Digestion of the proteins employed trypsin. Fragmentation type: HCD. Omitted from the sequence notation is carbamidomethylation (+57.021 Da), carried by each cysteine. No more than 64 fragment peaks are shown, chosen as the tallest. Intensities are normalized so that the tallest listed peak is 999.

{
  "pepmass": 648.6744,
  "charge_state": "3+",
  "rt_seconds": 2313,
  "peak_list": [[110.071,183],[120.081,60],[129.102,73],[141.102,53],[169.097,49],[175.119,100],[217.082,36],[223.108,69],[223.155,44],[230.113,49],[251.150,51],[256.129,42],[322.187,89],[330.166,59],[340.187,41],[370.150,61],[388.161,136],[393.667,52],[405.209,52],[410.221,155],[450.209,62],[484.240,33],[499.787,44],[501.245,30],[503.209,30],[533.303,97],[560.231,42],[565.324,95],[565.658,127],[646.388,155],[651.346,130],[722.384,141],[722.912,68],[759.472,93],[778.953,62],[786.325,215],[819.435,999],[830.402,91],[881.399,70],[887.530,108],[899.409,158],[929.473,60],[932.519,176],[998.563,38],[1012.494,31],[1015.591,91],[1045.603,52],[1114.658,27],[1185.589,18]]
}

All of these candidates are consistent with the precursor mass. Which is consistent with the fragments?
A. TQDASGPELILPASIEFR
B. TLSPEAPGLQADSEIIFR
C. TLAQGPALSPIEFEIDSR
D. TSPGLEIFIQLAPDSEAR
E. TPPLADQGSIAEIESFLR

A, peptide TQDASGPELILPASIEFR. Series b and y, matched ions: 14 for A, 2 for B, 1 for C, 1 for D and 2 for E.

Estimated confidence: confident, 99%
Identified fragments: 120.081 -> F immonium, 141.102 -> int PA-CO, 169.097 -> int PA, 175.119 -> y1, 230.113 -> b2, 256.129 -> int PAS, 322.187 -> y2, 330.166 -> int SIE, 340.187 -> int PEL, 410.221 -> y7^2+, 503.209 -> b5, 560.231 -> b6, 651.346 -> y5, 722.384 -> y6, 786.325 -> b8, 819.435 -> y7, 881.399 -> b9-H2O, 899.409 -> b9, 932.519 -> y8, 1012.494 -> b10, 1045.603 -> y9